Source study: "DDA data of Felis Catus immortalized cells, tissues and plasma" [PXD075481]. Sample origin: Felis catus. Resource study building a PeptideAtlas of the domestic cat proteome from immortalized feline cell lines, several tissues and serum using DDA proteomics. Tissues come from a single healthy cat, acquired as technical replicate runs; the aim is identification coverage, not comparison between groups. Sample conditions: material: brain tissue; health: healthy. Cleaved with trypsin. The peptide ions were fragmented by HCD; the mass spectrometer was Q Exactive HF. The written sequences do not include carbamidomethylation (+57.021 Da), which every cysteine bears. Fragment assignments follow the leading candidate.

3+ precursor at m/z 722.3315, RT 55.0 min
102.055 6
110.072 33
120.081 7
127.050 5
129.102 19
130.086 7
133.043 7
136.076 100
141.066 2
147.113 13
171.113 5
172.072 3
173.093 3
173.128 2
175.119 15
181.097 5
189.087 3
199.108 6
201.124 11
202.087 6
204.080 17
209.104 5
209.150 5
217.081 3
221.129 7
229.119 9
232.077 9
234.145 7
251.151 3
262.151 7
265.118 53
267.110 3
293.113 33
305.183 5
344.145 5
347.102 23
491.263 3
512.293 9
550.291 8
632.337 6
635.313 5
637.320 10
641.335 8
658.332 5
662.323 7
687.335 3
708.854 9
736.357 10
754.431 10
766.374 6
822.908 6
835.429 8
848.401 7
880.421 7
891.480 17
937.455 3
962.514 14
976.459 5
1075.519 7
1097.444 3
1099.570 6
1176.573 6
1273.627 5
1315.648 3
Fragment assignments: 175.119 [y1]; 262.151 [y2]; 512.293 [y4]; 641.335 [y5]; 891.480 [y7]; 962.514 [y8]; 1099.570 [y9]; 550.291 [y9++]; 1315.648 [y11]; 658.332 [y11++]; 708.854 [y12++]; 766.374 [y13++]; 822.908 [y14++]; 880.421 [y15++]; 293.113 [b2]; 265.118 [a2]; 173.128 [internal IS-CO]; 189.087 [internal TS]; 201.124 [internal IS]; 209.104 [internal HA]; 217.081 [internal DT]; 229.119 [internal ID]; 251.151 [internal HL]; 267.110 [internal EH]; 344.145 [internal DLD]; 102.055 [immonium E]; 110.072 [immonium H]; 136.076 [immonium Y]
Best candidate: YEIDLDTSEHAHLEHISR (confidence 90%)
Modified residues: none
Monoisotopic mass: 2164.0185 Da
Share of listed intensity explained: 60%
Backbone bonds with an ion: 13 of 17
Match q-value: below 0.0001
Neutral mass: 2163.973 Da
Order not fixed by the main ion series: Y1-E2, S8-E9, H12-L13, H15-I16